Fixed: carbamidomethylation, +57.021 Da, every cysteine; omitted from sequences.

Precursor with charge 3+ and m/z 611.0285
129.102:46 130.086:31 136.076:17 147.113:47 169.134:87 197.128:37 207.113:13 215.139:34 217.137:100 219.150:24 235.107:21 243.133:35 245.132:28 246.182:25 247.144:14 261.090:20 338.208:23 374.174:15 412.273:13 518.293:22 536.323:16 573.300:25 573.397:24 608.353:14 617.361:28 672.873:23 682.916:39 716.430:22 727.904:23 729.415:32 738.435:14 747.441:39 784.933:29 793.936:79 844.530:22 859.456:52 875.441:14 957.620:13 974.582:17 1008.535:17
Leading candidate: [Gln->pyro-Glu]-QIIEANKLDHIITIVK
Probability: 0.90
Formula: C84H143N21O24
Bond coverage: 8 of 15
Source protein: type I protein arginine methyltransferase (PSYICH_LOCUS11237, A0A9P0D1L1)
Precursor neutral mass: 1830.064 Da
Peak annotations: 129.102 = y1-H2O; 130.086 = y1-NH3; 147.113 = y1; 197.128 = a2; 207.113 = b2-H2O; 246.182 = y2; 338.208 = b3; 412.273 = y7^2+; 536.323 = y14^3+; 573.300 = b10^2+; 573.397 = y5; 682.916 = y12^2+; 727.904 = b13-H2O^2+; 738.435 = y13-H2O^2+; 747.441 = y13^2+; 784.933 = b14-NH3^2+; 1008.535 = b9
Probably co-isolated: IMELEEELKVVGNSLK/3 at m/z 611.00, with 245.132 = b2; 374.174 = b3; 518.293 = y5; 617.361 = y6; 716.430 = y7; 844.530 = y8

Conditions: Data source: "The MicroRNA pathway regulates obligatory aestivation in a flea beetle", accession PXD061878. Organism of origin: Psylliodes chrysocephalus. Proteins were digested with trypsin. Instrument = Q Exactive; fragmentation = HCD.